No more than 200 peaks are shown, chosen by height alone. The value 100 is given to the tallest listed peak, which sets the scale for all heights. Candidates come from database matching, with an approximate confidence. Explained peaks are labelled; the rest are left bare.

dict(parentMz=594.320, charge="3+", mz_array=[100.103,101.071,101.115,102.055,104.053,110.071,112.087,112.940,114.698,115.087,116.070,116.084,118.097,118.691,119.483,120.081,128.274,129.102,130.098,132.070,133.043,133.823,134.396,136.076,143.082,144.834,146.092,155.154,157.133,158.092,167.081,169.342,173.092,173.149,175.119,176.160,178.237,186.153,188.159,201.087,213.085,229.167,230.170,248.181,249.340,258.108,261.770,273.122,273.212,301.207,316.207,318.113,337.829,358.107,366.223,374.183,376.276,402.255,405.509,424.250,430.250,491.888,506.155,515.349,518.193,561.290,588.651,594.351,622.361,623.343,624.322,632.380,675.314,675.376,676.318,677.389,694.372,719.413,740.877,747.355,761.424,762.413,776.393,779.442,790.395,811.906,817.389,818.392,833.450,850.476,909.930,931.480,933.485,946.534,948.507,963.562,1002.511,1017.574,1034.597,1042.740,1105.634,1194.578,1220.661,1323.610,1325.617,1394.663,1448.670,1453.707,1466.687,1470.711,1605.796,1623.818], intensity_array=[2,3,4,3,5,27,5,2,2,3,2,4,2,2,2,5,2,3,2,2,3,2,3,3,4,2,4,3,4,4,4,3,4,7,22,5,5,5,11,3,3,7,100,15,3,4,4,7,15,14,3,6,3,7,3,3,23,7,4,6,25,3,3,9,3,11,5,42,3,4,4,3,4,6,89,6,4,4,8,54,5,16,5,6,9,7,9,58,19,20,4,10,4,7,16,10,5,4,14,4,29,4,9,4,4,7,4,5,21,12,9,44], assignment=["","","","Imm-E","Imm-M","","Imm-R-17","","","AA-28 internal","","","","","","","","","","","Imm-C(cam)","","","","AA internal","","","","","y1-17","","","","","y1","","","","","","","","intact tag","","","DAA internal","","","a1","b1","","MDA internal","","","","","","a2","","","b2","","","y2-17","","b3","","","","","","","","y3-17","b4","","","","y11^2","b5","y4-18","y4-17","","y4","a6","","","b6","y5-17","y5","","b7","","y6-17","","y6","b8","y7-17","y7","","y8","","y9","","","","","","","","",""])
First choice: (tmt)-AEMDAAIASC(cam)K(tmt)R
Est. probability: 99%
Competing matches: nothing close
Modified residues: a TMT 6/10/11-plex tag on the N-terminus, carbamidomethylation on C10 and a TMT 6/10/11-plex tag on K11 | Calculated monoisotopic mass: 1779.9377 Da | Protein's organism: Homo sapiens | Precursor neutral mass: 1779.938 Da

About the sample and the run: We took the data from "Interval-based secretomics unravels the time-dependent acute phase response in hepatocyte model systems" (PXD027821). Sample: Homo sapiens. Conditions of this sample: material: secretome (cell culture supernatant). enzyme=trypsin. The instrument was Q Exactive.